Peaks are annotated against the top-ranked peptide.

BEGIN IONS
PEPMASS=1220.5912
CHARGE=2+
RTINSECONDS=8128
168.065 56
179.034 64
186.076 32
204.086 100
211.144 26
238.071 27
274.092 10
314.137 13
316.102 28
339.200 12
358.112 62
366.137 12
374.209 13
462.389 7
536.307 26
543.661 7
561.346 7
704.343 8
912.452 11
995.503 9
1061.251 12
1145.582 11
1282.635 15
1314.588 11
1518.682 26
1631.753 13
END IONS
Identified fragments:
  536.307 y4
  912.452 y7 +NFD
  1314.588 y11
  1518.682 y13 +GF
  1631.753 y14 +L
Possible peptides:
1. KFPLYC(+57.02)LGFGMDVNFDFLEK	strong, 90%
Modified residues: carbamidomethylation on C6
Intensity explained: 14%
Backbone bonds with an ion: 5 of 19
Precursor neutral mass: 2439.168 Da

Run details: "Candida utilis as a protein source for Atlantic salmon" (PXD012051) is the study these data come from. The origin of the sample is Salmo salar. Plasma diluted to 40 µg protein, in-solution trypsin digestion, ZipTip C18 cleanup; nanoLC on 50 cm Acclaim PepMap C18 coupled to Q Exactive, DDA top-10 HCD, label-free MS1 quantification with MaxQuant. Conditions of this sample: material: blood plasma. The proteins were cleaved with trypsin. The peptides were measured on Q Exactive.